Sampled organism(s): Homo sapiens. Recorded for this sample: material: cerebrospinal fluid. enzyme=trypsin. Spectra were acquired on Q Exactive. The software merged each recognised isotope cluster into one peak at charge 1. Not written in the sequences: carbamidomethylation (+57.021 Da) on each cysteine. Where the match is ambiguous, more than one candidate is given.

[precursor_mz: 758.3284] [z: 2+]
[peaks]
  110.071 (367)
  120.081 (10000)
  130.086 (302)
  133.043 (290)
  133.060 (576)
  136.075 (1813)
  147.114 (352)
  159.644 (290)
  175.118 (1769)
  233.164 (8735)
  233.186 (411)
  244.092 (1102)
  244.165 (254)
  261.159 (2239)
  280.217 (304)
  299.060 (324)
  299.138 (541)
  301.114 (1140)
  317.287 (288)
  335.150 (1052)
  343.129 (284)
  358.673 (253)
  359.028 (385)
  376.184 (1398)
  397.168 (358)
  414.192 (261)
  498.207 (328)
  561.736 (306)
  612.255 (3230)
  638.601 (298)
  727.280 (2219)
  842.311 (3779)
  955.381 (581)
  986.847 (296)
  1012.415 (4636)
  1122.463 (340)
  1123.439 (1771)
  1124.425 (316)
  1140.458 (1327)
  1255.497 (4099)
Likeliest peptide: FLDQGLDDNYCR
Posterior probability: 99%
Modified residues: only the fixed ones; Calculated mass: 1514.6460 Da; Precursor mass error: -2.5 ppm; Cleavages seen: 10 of 11; Order taken from the database: F1-L2
Assignments: y_1 = 175.12, y_2 = 335.15, y_3 = 498.21, y_4 = 612.26, y_5 = 727.28, y_6 = 842.31, y_7 = 955.38, y_8 = 1012.42, y_9 = 1140.46, y_10 = 1255.50, b_2 = 261.16, b_3 = 376.18, y_9-H2O = 1122.46, y_9-NH3 = 1123.44, y_9-H2O^2 = 561.74, a_2 = 233.16, internal-DQ = 244.09, internal-DQG = 301.11, immonium F = 120.08, immonium C(cam) = 133.04, immonium Y = 136.08